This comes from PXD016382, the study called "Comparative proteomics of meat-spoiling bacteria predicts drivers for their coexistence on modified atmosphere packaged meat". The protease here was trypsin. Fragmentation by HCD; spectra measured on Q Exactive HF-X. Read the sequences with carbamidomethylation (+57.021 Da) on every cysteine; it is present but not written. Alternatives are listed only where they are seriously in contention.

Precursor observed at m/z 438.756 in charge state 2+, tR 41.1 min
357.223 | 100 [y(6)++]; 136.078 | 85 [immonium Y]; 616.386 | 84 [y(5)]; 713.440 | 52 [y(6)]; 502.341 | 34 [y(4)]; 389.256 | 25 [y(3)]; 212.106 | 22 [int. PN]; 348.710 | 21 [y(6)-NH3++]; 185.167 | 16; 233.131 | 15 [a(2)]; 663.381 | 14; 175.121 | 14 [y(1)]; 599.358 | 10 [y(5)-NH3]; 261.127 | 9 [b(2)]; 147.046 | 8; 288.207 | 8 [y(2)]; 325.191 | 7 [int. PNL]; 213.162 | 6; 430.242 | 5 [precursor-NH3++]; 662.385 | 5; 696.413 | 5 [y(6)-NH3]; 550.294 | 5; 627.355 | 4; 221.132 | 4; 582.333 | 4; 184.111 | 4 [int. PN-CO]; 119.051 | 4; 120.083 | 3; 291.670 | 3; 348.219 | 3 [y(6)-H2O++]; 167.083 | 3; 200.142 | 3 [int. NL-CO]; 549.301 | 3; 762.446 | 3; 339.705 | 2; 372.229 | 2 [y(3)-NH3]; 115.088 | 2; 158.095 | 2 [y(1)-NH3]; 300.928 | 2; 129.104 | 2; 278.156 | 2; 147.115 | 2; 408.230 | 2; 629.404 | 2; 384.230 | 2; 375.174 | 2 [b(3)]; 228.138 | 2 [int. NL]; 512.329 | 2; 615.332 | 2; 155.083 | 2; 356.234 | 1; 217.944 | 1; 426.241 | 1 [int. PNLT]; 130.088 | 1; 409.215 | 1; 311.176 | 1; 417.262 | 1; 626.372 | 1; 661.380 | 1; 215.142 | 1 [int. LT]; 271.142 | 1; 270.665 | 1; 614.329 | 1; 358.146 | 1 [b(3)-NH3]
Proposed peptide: YPNLTIR, probability 99%
Modified residues: none | Elemental formula: C40H65N11O11 | Calculated mass: 875.4865 Da | Matched intensity: 81% | Bond coverage: 6 of 6 | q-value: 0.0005 | Observed mass: 875.497 Da